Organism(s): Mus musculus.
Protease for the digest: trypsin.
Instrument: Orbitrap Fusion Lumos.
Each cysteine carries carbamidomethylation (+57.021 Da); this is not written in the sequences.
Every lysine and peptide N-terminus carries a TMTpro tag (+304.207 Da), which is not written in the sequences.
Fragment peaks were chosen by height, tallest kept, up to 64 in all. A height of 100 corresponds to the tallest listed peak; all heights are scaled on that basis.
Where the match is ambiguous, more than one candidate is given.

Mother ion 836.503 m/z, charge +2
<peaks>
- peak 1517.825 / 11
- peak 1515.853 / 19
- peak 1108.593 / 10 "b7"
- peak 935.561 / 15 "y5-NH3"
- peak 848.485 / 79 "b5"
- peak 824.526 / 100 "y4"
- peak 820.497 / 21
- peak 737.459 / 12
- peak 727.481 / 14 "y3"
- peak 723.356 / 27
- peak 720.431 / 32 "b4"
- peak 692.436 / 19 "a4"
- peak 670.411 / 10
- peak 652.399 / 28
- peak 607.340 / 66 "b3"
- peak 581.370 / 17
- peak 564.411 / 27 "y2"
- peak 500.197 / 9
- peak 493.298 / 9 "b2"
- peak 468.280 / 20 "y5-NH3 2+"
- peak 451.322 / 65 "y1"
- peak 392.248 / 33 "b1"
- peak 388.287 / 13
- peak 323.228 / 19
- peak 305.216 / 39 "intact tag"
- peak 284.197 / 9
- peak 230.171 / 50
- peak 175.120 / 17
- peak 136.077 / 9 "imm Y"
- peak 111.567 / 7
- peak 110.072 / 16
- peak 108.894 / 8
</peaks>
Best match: STNLQPYIK
Probability correct: 99%
Next best: none close
PTMs: only the fixed ones | Formula: C64[13C]14H128N14[15N]4O21 | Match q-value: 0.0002 | Protein: Rho GTPase-activating protein 5 (Arhgap5, P97393) | Taxon: Mus musculus | Observed mass: 1670.991 Da